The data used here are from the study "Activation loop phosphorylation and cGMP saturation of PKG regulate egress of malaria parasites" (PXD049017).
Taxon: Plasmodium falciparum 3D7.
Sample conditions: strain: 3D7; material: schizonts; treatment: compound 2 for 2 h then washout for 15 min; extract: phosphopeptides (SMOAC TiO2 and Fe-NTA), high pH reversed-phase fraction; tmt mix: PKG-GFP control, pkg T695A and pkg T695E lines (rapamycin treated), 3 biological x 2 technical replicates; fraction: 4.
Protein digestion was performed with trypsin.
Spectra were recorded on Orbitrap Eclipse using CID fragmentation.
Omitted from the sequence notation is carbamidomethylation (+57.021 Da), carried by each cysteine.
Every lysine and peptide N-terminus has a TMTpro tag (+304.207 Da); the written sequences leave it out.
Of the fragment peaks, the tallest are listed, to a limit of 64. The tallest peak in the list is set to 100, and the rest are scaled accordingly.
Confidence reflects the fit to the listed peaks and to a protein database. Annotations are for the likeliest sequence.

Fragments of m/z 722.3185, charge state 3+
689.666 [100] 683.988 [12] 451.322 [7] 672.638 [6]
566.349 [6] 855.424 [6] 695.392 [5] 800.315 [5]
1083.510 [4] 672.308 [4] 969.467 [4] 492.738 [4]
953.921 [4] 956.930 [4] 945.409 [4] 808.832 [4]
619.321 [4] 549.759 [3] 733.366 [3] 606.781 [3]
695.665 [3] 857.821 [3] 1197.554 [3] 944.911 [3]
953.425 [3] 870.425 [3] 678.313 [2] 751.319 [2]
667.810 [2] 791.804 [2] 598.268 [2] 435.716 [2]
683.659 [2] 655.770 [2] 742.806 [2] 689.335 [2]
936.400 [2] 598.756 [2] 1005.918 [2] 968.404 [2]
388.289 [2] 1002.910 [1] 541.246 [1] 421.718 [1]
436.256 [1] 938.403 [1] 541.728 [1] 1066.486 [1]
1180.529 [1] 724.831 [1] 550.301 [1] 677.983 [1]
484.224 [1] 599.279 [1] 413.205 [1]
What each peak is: 451.322 is y1 +K, 566.349 is y2 +D, 695.392 is y3 +E, 855.424 is y4 +C, 969.467 is y5 +N, 1083.510 is y6 +N, 1197.554 is y7 +N, 599.279 is y7 2+, 667.810 is y8 2+ +H, 724.831 is y9 2+ +N, 436.256 is b1 +M, 550.301 is b2 +N, 968.404 is b5 +S[+79.9663]NH, 541.728 is b6 2+ +N, 655.770 is b8 2+ +NN, 857.821 is b11 2+ +CED, 1066.486 is y6-NH3, 1180.529 is y7-NH3, 619.321 is b3-H3PO4, 733.366 is b4-H3PO4, 870.425 is b5-H3PO4, 435.716 is b5-H3PO4 2+, 492.738 is b6-H3PO4 2+, 549.759 is b7-H3PO4 2+, 606.781 is b8-H3PO4 2+, 751.319 is b10-H3PO4 2+, 808.832 is b11-H3PO4 2+, 689.666 is p-H3PO4 3+
First choice: MNS[+79.9663]NHNNNCEDK, secure
Elemental formula: C70[13C]14H136N23[15N]4O33PS2
Precursor error: +0.6 ppm
Backbone bonds with an ion: 11 of 11
Precursor neutral mass: 2163.934 Da
Order not shown by the fragments: none